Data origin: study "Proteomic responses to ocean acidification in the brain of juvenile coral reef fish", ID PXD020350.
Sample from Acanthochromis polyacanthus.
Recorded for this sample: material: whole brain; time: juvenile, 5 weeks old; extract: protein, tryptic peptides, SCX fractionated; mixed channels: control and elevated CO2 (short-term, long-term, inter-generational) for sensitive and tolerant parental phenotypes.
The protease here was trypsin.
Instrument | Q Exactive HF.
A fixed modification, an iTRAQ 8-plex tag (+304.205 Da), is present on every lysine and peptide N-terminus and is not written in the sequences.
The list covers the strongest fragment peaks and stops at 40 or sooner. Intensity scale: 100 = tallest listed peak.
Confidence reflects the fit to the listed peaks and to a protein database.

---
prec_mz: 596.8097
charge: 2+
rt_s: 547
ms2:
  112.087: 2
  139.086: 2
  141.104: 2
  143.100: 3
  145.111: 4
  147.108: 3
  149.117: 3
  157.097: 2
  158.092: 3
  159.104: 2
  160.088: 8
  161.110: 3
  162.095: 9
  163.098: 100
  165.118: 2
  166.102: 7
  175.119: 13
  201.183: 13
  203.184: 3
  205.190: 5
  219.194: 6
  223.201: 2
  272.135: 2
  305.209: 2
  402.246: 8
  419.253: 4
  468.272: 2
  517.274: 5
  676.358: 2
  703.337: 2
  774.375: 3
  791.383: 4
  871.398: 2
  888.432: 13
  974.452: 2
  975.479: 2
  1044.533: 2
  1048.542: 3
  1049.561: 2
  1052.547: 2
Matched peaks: y1 +R 175.119; y3 +IN 402.246; y4 +D 517.274; y6 +AD 703.337; y7 +A 774.375; b1 +N 419.253; b4 +AAD 676.358; b5 +D 791.383; y1-17 158.092; y2-17 272.135; imm(R-17) 112.087
Ranking:
* NAADDINR [0.90]
Modifications: only the fixed ones; Chemical formula: C41[13C]7H81N16[15N]O18; Cleavages seen: 5 of 7; Observed mass: 1191.605 Da